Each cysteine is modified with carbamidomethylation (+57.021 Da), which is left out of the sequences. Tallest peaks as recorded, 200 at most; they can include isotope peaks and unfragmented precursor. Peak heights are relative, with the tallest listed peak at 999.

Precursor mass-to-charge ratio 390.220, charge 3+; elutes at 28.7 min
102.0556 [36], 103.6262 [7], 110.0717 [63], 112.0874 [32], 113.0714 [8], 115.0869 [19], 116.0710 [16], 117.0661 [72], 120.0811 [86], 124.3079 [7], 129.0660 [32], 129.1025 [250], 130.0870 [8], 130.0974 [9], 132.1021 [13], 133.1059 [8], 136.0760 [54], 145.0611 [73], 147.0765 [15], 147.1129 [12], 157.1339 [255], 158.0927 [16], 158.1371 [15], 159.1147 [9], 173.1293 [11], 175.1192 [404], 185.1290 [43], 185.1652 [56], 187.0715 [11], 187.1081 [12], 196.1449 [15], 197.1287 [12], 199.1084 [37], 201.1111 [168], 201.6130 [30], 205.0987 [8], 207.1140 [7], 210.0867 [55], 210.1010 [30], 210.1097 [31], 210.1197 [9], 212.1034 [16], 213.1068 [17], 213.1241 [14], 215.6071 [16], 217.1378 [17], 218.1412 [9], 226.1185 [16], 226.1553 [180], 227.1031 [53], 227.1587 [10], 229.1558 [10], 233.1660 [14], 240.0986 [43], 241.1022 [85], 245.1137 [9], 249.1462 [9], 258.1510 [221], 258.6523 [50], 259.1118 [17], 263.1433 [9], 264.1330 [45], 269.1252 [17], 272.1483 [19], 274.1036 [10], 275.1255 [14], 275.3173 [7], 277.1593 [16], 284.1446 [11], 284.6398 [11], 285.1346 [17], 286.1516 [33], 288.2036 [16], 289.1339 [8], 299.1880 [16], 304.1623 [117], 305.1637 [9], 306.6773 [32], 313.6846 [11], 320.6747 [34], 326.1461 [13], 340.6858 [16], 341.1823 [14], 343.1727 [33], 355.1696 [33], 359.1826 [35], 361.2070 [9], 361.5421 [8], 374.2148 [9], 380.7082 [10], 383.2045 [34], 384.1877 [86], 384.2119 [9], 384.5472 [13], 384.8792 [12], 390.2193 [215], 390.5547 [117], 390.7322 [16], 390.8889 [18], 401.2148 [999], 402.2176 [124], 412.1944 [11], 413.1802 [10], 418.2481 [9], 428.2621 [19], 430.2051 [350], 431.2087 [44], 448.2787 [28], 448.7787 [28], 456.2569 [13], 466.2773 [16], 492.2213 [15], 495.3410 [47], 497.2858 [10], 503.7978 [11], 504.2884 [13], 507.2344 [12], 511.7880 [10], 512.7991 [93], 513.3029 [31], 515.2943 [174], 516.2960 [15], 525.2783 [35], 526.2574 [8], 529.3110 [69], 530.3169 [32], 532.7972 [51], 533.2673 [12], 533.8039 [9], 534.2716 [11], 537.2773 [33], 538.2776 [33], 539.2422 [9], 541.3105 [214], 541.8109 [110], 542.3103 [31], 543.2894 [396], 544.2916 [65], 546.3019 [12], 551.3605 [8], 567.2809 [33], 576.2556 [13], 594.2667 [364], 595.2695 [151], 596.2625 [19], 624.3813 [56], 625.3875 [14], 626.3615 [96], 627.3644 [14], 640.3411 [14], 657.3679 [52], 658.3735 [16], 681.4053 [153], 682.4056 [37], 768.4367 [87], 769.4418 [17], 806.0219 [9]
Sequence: SGERLPKPER (99%)
Modifications: none | Elemental formula: C49H85N17O16 | Calculated monoisotopic mass: 1167.6360 Da | Matched intensity: 62% | Backbone bonds with an ion: 9 of 9 | Protein match: Alpha-actinin-4 (ACTN4, O43707) | Order taken from the database: none
Explained peaks:
401.2148	y3
175.1192	y1
543.2894	b5
430.2051	b4
390.2193	prec+++
541.3105	y9++
226.1553	int. PK
515.2943	a5
201.1111	y3++
402.2176	y3 13C
304.1623	y2
390.5547	prec+++ 13C
541.8109	y9++ 13C
626.3615	y5
512.7991	y8++
768.4367	b7
384.1877	y3-NH3
145.0611	b2
117.0661	a2
529.3110	y4
544.2916	b5 13C
227.1031	int. PE
532.7972	y9-NH3++
495.3410	int. RLPK
431.2087	b4 13C
199.1084	int. PE-CO
102.0556	imm. E
525.2783	b5-H2O
320.6747	b6++
383.2045	y3-H2O
343.1727	int. GER
286.1516	y2-H2O
112.0874	imm. R-NH3
530.3169	y4 13C
542.3103	y9++ 13C2
513.3029	y8++ 13C
201.6130	y3++ 13C
448.7787	y7++ 13C
448.2787	y7++
272.1483	b5++
390.8889	prec+++ 13C2
769.4418	b7 13C
299.1880	y7+++
215.6071	b4++
158.0927	y1-NH3
516.2960	a5 13C
627.3644	y5 13C
640.3411	b6
456.2569	int. GERL
384.5472	prec-NH3+++
504.2884	y8-NH3++
384.8792	prec-NH3+++ 13C
412.1944	b4-H2O
503.7978	y8-H2O++
313.6846	y5++
187.0715	int. GE
274.1036	b3
413.1802	b4-NH3
227.1587	int. PK 13C
305.1637	y2 13C
361.2070	y9+++
263.1433	b5-H2O++
384.2119	y3-H2O 13C
361.5421	y9+++ 13C
526.2574	b5-NH3

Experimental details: Biological source: Homo sapiens. Conditions of this sample: material: stimulated saliva; extract: LysC and trypsin digest; method: nano-LC C18 reversed phase, Q Exactive HF, top12 DDA HCD. For these spectra the fragmentation method was HCD.